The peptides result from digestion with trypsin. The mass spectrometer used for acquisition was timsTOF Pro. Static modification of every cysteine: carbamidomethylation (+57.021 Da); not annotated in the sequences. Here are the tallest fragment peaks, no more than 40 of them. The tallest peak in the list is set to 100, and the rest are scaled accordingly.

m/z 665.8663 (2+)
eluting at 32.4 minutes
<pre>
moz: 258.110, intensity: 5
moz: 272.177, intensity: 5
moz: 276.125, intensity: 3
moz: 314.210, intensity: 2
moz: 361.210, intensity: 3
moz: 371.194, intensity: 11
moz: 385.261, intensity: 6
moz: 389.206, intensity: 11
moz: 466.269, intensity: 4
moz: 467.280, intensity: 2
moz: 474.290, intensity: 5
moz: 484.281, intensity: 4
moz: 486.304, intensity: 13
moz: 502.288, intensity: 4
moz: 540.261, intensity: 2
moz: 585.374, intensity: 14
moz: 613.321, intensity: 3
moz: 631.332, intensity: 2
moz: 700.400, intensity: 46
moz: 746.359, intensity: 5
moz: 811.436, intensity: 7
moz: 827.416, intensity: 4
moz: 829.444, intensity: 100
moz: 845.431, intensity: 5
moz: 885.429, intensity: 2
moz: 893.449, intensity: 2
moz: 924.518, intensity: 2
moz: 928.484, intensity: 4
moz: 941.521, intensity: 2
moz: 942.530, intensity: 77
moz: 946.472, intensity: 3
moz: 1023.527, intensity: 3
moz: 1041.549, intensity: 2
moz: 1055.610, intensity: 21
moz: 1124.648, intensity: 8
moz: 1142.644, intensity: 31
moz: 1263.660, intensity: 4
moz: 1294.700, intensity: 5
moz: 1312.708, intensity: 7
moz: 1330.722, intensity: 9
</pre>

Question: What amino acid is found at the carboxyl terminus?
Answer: Arginine, written R.

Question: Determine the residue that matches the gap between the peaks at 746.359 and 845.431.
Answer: The difference is 99.072, which corresponds to valine (V), residue mass 99.068.

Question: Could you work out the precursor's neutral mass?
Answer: 1329.718 Da; that is (m/z − 1.00728) times 2.

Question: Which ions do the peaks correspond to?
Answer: 385.261 is y(3) +LPR | 486.304 is y(4) +T | 585.374 is y(5) +V | 700.400 is y(6) +D | 829.444 is y(7) +E | 942.530 is y(8) +L | 1055.610 is y(9) +L | 1142.644 is y(10) +S | 389.206 is b(4) | 502.288 is b(5) +L | 631.332 is b(6) +E | 746.359 is b(7) +D | 845.431 is b(8) +V | 946.472 is b(9) +T | 811.436 is y(7)-H2O | 924.518 is y(8)-H2O | 258.110 is b(3)-H2O | 371.194 is b(4)-H2O | 484.281 is b(5)-H2O | 613.321 is b(6)-H2O | 827.416 is b(8)-H2O | 1041.549 is b(10)-H2O | 361.210 is a(4) | 474.290 is a(5) | 1330.722 is prec | 314.210 is internal-SLL

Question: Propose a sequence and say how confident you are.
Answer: STSLLEDVTLPR 99%

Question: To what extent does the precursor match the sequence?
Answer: The calculated value is m/z 665.8643, and the resulting error is +3.0 ppm.

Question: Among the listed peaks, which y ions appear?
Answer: y3, y4, y5, y6, y7, y8, y9 and y10.

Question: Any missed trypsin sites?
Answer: No.

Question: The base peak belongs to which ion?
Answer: m/z 829.444 is due to y(7), that is, the last 7 residues (EDVTLPR), charge 1+.